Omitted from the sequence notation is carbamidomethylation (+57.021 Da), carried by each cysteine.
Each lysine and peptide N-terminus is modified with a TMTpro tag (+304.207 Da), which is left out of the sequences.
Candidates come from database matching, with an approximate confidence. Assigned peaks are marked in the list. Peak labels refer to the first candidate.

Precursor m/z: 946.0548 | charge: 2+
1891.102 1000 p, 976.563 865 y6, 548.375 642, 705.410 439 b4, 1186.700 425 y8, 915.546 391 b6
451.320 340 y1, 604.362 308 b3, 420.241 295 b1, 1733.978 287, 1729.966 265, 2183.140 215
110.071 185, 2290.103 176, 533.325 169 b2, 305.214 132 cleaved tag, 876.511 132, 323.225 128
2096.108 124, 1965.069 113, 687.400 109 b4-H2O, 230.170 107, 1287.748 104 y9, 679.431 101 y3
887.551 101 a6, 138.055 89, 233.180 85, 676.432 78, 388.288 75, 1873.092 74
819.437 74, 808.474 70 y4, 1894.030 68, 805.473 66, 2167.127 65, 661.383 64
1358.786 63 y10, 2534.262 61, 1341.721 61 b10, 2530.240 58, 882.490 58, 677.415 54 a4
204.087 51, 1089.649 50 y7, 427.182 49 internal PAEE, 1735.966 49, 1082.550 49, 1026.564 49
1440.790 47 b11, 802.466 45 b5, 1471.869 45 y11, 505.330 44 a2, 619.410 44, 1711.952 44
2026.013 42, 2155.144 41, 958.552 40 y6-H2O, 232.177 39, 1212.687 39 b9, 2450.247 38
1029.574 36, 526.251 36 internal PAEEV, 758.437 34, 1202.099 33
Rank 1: DIATPIPAEEVK (confident)
Mods: only the fixed ones
Elemental formula: C73[13C]14H145N15[15N]4O26
Explained intensity: 59%
Cleavages seen: 10 of 11
Measured neutral mass: 1890.095 Da

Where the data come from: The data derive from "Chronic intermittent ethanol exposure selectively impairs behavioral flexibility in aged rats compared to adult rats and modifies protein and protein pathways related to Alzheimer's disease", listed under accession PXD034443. Sampled organism(s): Rattus norvegicus. Experimental condition: material: hippocampus; time: aged (70 weeks old at start); tmt mix: ethanol gavage and water gavage rats; fraction: 19. The peptides result from digestion with trypsin. The instrument in this experiment was Q Exactive HF.